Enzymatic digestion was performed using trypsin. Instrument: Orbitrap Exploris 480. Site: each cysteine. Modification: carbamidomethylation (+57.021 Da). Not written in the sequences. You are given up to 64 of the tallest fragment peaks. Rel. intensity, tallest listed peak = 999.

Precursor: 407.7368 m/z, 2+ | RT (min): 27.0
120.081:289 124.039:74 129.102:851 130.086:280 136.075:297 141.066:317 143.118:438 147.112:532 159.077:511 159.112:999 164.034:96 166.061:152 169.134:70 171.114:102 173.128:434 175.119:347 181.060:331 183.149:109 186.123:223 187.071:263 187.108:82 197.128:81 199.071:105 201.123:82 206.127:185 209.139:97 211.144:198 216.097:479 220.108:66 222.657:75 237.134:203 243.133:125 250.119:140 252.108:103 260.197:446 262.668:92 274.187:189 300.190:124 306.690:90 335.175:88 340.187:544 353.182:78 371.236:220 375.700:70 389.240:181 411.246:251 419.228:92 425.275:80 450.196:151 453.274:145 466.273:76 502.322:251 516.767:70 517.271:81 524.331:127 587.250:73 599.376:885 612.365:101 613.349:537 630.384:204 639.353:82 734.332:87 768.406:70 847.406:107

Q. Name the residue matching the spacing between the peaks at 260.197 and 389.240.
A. Spacing 129.043 -> glutamate (E), residue mass 129.043.

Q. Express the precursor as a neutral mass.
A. The expression (m/z − 1.00728) × 2 evaluates to 813.459 Da.

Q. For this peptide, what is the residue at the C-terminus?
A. Lysine, symbol K.

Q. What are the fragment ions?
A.
- y(5), 599.376
- y(1)-H2O, 129.102
- internal PLE, 340.187
- y(1), 147.112
- b(2), 216.097
- y(2), 260.197
- y(1)-NH3, 130.086
- y(4), 502.322
- y(3), 389.240
- y(5)(2+), 300.190
- b(2)-NH3, 199.071

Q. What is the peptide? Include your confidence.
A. SQPLEIK - 0.99

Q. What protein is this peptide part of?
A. Ig-like domain-containing protein (LOC127363025, A0A8C4GG68), residues 109 to 115.

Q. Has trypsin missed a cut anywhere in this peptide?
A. None.

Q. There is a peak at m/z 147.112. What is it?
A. m/z 147.112 corresponds to y(1), i.e. the last residue (K), charge 1+.